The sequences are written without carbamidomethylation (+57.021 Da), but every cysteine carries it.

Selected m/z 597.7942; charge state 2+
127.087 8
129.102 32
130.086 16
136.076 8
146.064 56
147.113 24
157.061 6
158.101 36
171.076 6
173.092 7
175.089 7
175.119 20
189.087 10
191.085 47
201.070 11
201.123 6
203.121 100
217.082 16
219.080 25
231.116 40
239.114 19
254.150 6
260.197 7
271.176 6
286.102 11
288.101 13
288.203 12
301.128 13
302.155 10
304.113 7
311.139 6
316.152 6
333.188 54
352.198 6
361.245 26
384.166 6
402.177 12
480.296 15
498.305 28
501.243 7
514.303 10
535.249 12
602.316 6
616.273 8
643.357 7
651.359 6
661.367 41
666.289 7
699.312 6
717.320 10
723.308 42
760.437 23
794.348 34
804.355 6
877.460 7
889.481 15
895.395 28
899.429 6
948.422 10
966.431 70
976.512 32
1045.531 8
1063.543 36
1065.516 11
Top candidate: MSSEVYHTLK
Confidence: 99%
Could also be: none found
Elemental formula: C52H83N13O17S
Calculated mass: 1193.5751 Da
Matched intensity: 39%
Observed mass: 1193.574 Da
Order not fixed by the main ion series: none
What each peak is: 129.102 y(1)-H2O, 130.086 y(1)-NH3, 136.076 imm. Y, 147.113 y(1), 191.085 a(2), 201.070 b(2)-H2O, 219.080 b(2), 260.197 y(2), 286.102 internal SSE-H2O, 288.101 b(3)-H2O, 304.113 internal SSE, 316.152 internal SEV, 352.198 internal HTL, 361.245 y(3), 384.166 internal YHT-H2O, 402.177 internal YHT, 480.296 y(4)-H2O, 498.305 y(4), 501.243 internal VYHT, 643.357 y(5)-H2O, 661.367 y(5), 760.437 y(6), 889.481 y(7), 976.512 y(8), 1045.531 y(9)-H2O, 1063.543 y(9)

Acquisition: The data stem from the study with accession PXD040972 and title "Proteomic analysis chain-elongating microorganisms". Sample conditions: organism: Clostridium kluyveri-dominated enrichment culture; material: cell pellet; medium: mineral medium. Cleaved with trypsin. The instrument in this experiment was Q Exactive; ions were fragmented by HCD.